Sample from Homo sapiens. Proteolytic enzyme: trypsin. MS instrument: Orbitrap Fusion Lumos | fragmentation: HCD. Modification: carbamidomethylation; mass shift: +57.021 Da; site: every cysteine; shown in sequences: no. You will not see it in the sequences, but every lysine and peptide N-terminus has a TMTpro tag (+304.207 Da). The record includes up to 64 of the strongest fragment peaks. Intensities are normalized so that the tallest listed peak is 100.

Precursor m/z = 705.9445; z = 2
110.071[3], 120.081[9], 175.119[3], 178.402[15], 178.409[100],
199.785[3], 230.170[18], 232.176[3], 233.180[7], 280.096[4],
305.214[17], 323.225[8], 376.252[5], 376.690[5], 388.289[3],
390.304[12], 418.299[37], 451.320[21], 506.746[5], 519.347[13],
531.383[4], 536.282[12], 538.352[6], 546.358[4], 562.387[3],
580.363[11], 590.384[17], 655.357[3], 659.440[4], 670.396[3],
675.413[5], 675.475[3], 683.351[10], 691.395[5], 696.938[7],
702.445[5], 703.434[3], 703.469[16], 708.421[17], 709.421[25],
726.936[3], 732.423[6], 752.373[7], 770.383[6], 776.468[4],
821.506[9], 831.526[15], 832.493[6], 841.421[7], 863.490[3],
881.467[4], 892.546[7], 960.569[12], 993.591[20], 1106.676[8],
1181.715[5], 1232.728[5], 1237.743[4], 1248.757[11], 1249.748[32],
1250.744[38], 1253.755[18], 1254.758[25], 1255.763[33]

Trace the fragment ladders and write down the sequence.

The precursor, m/z 705.9445 with charge state 2+, has neutral mass 1409.874 Da.

Starting from water plus a proton (19.018), the y series reads from the C-terminus:
y1 451.320: +432.302 = K(+304.21)
y2 580.363: +129.043 = E
y3 708.421: +128.058 = Q
y4 821.506: +113.085 = L/I
y5 892.546: +71.040 = A
y6 993.591: +101.045 = T
From: last y ion; to: whole peptide (MH+); difference: 417.29 = L/I with the terminal +304.21

The b series goes from the N-terminus, and its starting value is a proton (1.007):
b1 418.299: +417.292 = L/I with the terminal +304.21
b2 519.347: +101.048 = T
b3 590.384: +71.037 = A
b4 703.469: +113.085 = L/I
b5 831.526: +128.057 = Q
b6 960.569: +129.043 = E
Delta (MH+ - H2O - last b): 432.30 = K(+304.21)

The matched sequence, LTALQEK, has a theoretical mass of 1409.874 Da. These steps cannot tell L from I.

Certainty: 99%
Interpreted peaks: y_1 = 451.320; y_2 = 580.363; y_3 = 708.421; y_4 = 821.506; y_5 = 892.546; y_6 = 993.591; b_1 = 418.299; b_2 = 519.347; b_3 = 590.384; b_4 = 703.469; b_5 = 831.526; b_6 = 960.569; y_3-NH3 = 691.395; a_1 = 390.304; a_3 = 562.387; a_4 = 675.475; precursor-H2O 2+ = 696.938; tag ion = 305.214